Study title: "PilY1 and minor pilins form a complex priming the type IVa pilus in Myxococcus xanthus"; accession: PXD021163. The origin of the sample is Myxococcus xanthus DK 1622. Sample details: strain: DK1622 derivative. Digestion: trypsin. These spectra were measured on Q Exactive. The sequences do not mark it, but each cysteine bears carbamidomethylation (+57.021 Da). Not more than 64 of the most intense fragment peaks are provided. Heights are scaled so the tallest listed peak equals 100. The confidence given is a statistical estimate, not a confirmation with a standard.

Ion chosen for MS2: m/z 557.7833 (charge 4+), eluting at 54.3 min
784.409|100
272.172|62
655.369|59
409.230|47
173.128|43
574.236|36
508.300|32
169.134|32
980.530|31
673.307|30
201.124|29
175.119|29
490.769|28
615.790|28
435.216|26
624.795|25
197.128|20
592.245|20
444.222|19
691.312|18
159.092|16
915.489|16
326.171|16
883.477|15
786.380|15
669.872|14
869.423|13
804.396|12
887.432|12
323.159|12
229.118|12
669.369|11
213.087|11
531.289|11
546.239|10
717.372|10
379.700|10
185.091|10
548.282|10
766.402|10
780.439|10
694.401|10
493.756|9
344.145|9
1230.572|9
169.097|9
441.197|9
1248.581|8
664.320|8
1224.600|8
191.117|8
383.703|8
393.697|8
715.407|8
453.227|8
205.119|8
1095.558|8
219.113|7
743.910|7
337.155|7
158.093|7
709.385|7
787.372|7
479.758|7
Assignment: ETSHHVLTVEDPVEFVHPR, 99%
Mods: none | Molecular formula: C99H150N28O31 | Calculated monoisotopic mass: 2227.1022 Da | Intensity explained: 80% | Bonds covered: 14 of 18 | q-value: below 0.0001 | Source protein: Twitching motility protein (MXAN_6705, Q1CXQ1) | Organism: Myxococcus xanthus | Neutral mass: 2227.104 Da
Peaks accounted for:
y1-NH3: 158.093
internal PV-CO: 169.134
internal TV-CO: 173.128
y1: 175.119
internal PV: 197.128
internal TV: 201.124
y3(2+): 205.119
b2-H2O: 213.087
internal VE: 229.118
y2: 272.172
internal PVE: 326.171
b6-H2O(2+): 337.155
internal VED: 344.145
y6-H2O(2+): 383.703
b7-H2O(2+): 393.697
y3: 409.230
internal VEDP: 441.197
b8-H2O(2+): 444.222
b8(2+): 453.227
y8(2+): 490.769
b9-H2O(2+): 493.756
y4: 508.300
y9(2+): 548.282
b5-H2O: 574.236
b5: 592.245
b11-H2O(2+): 615.790
b11(2+): 624.795
y5: 655.369
b12-H2O(2+): 664.320
b6-H2O: 673.307
b6: 691.312
y6-H2O: 766.402
y6: 784.409
b7-H2O: 786.380
b14(2+): 787.372
b7: 804.396
y7: 883.477
b8-H2O: 887.432
y8: 980.530
y9: 1095.558
y10: 1224.600
b11-H2O: 1230.572
b11: 1248.581